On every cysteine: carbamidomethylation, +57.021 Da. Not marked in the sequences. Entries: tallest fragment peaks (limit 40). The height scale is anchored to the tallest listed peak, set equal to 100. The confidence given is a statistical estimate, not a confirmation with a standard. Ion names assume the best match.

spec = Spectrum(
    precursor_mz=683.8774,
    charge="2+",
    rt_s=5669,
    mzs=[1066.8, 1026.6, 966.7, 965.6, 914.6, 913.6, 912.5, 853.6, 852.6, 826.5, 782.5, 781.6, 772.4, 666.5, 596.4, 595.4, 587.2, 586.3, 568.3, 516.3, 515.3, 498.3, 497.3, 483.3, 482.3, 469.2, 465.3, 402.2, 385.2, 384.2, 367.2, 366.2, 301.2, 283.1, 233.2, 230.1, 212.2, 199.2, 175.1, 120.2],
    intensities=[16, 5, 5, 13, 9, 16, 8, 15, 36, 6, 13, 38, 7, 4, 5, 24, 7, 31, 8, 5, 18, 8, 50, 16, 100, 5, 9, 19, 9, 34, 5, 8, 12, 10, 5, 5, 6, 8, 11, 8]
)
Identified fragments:
| m/z | ion |
|---|---|
| 175.1 | y1 +R |
| 482.3 | y4 +PPL |
| 595.4 | y5 +L |
| 781.6 | y6 +W |
| 852.6 | y7 +A |
| 965.6 | y8 +L |
| 1066.8 | y9 +T |
| 230.1 | b2 +(+27.99)-NS |
| 301.2 | b3 +A |
| 402.2 | b4 +T |
| 515.3 | b5 +L |
| 586.3 | b6 +A |
| 772.4 | b7 +W |
| 465.3 | y4-NH3 |
| 212.2 | b2-H2O |
| 283.1 | b3-H2O |
| 384.2 | b4-H2O |
| 497.3 | b5-H2O |
| 568.3 | b6-H2O |
| 483.3 | y4 isotope |
| 516.3 | b5 isotope |
| 587.2 | b6 isotope |
| 596.4 | y5 isotope |
| 782.5 | y6 isotope |
| 853.6 | y7 isotope |
| 966.7 | y8 isotope |
Top hit: (+27.99)-NSATLAWLPPLR, fairly confident
Modified residues: formylation on the N-terminus
Precursor error: -0.2 ppm
Explained intensity: 83%
Taxon: Homo sapiens
Residues the ladder does not order: N1-S2, P9-L11

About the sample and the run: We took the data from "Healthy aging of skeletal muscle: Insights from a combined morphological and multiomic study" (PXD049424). The sample analysed here came from Homo sapiens. Experimental condition: material: skeletal muscle biopsy; clinical group: healthy (no neuromuscular disorder); extract: whole tissue protein lysate, tryptic digest. The digest was prepared with trypsin. Mass spectrometer: Orbitrap Fusion Lumos. Fragmentation method: HCD. MS2 resolution: low (0.5 m/z tolerance).